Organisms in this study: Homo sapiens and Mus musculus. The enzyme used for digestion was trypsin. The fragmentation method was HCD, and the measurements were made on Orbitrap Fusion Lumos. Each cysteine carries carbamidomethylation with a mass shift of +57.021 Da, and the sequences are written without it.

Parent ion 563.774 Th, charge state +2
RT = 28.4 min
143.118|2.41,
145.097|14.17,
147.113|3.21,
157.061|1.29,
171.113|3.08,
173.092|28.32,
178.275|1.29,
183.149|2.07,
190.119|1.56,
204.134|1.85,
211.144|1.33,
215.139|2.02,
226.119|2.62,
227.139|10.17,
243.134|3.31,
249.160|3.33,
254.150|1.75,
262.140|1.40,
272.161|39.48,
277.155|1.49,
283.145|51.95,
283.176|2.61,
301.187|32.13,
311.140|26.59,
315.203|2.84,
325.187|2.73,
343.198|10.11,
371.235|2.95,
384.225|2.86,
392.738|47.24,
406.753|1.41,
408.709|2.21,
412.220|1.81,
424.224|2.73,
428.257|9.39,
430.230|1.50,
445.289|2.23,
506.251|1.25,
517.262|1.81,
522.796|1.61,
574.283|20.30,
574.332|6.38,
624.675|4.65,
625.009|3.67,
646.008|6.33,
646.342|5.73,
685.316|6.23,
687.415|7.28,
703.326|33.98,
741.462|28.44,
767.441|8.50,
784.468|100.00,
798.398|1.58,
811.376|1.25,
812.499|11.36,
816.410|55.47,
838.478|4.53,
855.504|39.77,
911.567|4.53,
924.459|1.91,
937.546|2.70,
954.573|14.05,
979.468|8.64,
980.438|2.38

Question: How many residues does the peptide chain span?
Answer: 10 residues long.

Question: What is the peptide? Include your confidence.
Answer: FYIEGSEPGK - very strong

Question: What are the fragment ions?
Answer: y1 (147.113) | y2 (204.134) | y3 (301.187) | y4 (430.230) | y5 (517.262) | y6 (574.283) | y7 (703.326) | y8 (816.410) | y8 2+ (408.709) | y9 (979.468) | b2 (311.140) | b3 (424.224) | b9 (980.438) | y3-H2O (283.176) | y4-H2O (412.220) | y7-H2O (685.316) | y8-H2O (798.398) | a2 (283.145)

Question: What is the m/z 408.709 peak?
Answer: At m/z 408.709: y8 2+, corresponding to the last 8 residues (IEGSEPGK), charge 2+.

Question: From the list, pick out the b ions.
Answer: b2, b3 and b9.

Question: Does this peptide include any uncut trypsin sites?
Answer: No missed cleavages.

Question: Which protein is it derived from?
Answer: Mitochondrial import inner membrane translocase subunit Tim21 (TIMM21, Q9BVV7, Homo sapiens), residues 195 to 204 (not unique: other genes encoding it, 1).